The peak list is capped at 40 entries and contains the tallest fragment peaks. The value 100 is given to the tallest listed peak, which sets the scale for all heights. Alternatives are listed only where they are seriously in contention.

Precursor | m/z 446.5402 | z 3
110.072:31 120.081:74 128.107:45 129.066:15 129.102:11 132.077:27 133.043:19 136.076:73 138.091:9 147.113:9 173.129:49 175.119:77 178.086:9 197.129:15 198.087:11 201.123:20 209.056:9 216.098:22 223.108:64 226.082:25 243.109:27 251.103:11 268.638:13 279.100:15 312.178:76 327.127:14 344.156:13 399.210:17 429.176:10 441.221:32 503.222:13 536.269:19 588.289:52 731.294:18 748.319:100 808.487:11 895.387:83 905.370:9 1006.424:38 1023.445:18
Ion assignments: 175.119 = y1+ +R, 312.178 = y2+ +H, 441.221 = y3+ +E, 588.289 = y4+ +F, 748.319 = y5+ +C(cam), 895.387 = y6+ +F, 1023.445 = y7+ +Q, 201.123 = b2+ +VT, 731.294 = y5-NH3+, 1006.424 = y7-NH3+, 503.222 = y7-H2O++, 173.129 = a2+, 198.087 = internal TN-H2O, 216.098 = internal TN, 243.109 = internal NQ, 344.156 = internal TNQ, 110.072 = H immonium, 120.081 = F immonium, 133.043 = C(cam) immonium
Sequence: VTNQFC(cam)FEHR, confident, 99%
Modifications: carbamidomethylation on C6
Elemental formula: C58H84N18O17S
Theoretical neutral mass: 1336.5983 Da
Bond coverage: 8 of 9
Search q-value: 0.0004
Residues whose order the peaks leave open: V1-T2

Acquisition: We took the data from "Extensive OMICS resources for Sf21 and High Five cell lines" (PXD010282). The study's record names Spodoptera frugiperda and Trichoplusia ni. Sample conditions: strain: Sf21; material: cells; extract: tryptic peptides, high pH reversed-phase prefractionated; method: MaxQuant Andromeda peak list, HCD FTMS. Proteolytic enzyme: trypsin. Fragments with a clear isotope pattern were recalculated as singly charged ions.